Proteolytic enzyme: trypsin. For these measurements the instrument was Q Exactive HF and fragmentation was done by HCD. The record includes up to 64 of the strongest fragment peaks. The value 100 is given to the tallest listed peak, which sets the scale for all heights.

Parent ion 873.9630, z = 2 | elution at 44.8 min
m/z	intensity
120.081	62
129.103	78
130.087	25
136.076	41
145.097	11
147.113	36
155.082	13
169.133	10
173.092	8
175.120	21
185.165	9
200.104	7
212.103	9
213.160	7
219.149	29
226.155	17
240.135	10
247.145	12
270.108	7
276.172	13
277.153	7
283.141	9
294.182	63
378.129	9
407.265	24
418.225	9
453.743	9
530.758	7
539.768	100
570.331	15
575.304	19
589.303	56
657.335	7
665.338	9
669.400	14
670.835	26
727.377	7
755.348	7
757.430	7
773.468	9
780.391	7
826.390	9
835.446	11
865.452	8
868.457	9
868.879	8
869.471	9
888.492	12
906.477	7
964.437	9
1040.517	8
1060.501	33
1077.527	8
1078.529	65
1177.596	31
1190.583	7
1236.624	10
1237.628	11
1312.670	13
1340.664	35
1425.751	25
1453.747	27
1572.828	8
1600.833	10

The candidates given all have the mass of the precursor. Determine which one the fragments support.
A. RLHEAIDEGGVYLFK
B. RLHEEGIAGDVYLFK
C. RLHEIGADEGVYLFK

The answer is B.

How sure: 0.95
Peak assignments:
  147.113 y(1) +K
  294.182 y(2) +F
  407.265 y(3) +L
  570.331 y(4) +Y
  669.400 y(5) +V
  665.338 b(5)
  835.446 b(7) +GI
  418.225 b(7)++
  906.477 b(8) +A
  453.743 b(8)++
  1078.529 b(10) +GD
  539.768 b(10)++
  1177.596 b(11) +V
  589.303 b(11)++
  1340.664 b(12) +Y
  670.835 b(12)++
  1453.747 b(13) +L
  727.377 b(13)++
  129.103 y(1)-H2O
  130.087 y(1)-NH3
  276.172 y(2)-H2O
  277.153 y(2)-NH3
  530.758 b(10)-H2O++
  1312.670 a(12)
  1425.751 a(13)
  865.452 prec-NH3++
  120.081 imm F
  136.076 imm Y